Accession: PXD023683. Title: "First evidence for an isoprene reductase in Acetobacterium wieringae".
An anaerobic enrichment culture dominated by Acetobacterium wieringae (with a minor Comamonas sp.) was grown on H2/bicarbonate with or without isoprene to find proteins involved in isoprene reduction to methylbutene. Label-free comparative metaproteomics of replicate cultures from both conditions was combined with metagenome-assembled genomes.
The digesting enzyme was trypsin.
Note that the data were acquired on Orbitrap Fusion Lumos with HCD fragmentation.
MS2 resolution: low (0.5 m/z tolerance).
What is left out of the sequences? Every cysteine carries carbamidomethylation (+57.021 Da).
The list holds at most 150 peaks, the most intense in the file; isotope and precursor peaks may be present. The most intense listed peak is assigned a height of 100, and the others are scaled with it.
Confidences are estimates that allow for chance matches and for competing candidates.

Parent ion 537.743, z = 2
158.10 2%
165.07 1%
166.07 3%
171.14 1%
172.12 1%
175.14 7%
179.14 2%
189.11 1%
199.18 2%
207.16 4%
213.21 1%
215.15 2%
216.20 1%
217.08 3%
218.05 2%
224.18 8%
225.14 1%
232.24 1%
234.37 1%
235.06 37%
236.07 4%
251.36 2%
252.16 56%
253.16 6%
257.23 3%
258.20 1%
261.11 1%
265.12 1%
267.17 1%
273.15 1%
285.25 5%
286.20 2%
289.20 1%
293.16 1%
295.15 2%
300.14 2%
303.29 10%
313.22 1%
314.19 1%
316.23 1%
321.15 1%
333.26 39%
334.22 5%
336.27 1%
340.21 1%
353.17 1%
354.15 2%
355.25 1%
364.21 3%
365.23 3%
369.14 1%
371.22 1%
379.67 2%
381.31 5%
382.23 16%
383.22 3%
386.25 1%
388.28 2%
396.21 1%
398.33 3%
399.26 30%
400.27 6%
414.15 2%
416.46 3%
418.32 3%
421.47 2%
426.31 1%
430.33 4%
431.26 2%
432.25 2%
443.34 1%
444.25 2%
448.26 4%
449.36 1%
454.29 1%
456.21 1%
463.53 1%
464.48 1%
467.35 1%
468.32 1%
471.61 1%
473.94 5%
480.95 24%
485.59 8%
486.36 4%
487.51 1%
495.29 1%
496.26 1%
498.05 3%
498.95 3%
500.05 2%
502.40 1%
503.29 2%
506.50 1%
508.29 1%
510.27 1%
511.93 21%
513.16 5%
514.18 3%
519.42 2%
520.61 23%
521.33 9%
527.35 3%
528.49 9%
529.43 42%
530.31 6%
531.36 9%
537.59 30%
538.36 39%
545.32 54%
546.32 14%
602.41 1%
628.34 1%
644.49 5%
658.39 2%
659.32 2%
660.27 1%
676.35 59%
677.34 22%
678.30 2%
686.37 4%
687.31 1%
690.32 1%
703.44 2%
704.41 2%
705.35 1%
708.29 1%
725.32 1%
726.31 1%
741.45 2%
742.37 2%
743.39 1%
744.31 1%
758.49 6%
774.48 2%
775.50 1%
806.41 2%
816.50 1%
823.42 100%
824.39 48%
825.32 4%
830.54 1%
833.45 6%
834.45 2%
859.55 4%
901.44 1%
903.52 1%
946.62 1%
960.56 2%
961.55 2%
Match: NHFMPDTGR - firm
PTMs: none
Molecular formula: C45H67N15O14S
Theoretical neutral mass: 1073.4713 Da
Backbone bonds with an ion: 7 of 8
Annotation: 175.14 [y1+], 333.26 [y3+], 448.26 [y4+], 545.32 [y5+], 676.35 [y6+], 823.42 [y7+], 960.56 [y8+], 480.95 [y8++], 252.16 [b2+], 399.26 [b3+], 530.31 [b4+], 742.37 [b6+], 430.33 [y4-H2O+], 527.35 [y5-H2O+], 659.32 [y6-NH3+], 235.06 [b2-NH3+], 381.31 [b3-H2O+], 382.23 [b3-NH3+], 224.18 [a2+], 383.22 [b3-NH3+ 13C], 400.27 [b3+ 13C], 449.36 [y4+ 13C], 546.32 [y5+ 13C], 660.27 [y6-NH3+ 13C], 677.34 [y6+ 13C], 743.39 [b6+ 13C], 824.39 [y7+ 13C]